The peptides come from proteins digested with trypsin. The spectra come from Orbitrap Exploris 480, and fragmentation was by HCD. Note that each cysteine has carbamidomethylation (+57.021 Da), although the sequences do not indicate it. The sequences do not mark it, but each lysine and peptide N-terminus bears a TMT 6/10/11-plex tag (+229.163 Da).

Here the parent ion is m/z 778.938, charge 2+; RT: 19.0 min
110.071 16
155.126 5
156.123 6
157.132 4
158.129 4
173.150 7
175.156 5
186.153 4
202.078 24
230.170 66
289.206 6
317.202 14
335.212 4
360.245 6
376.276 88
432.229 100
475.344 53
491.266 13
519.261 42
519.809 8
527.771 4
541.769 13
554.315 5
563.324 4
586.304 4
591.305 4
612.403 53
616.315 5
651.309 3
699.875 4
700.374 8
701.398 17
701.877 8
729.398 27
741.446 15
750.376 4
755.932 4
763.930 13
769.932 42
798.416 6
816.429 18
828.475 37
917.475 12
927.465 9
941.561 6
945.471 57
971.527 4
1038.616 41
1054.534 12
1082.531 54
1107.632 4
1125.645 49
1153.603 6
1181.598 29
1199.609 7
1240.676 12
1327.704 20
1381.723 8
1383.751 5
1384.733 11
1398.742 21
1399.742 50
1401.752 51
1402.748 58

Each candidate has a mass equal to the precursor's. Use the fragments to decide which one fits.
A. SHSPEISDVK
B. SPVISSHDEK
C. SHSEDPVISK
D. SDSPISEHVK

D
b and y ions with a match: 8 for A, 5 for B, 5 for C and 22 for D.

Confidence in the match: very high
Interpreted peaks:
immonium H: 110.071
tag ion: 230.170
a1: 289.206
b1: 317.202
y1: 376.276
b2: 432.229
y2: 475.344
a3: 491.266
b3: 519.261
y7++: 519.809
b8++: 541.769
y8-H2O++: 554.315
y8++: 563.324
b9++: 591.305
y3: 612.403
b4: 616.315
a5: 701.398
b5: 729.398
y4: 741.446
prec-H2O++: 769.932
b6-H2O: 798.416
b6: 816.429
y5: 828.475
a7: 917.475
b7-H2O: 927.465
y6: 941.561
b7: 945.471
y7: 1038.616
a8: 1054.534
b8: 1082.531
y8-H2O: 1107.632
y8: 1125.645
a9: 1153.603
b9: 1181.598
y9: 1240.676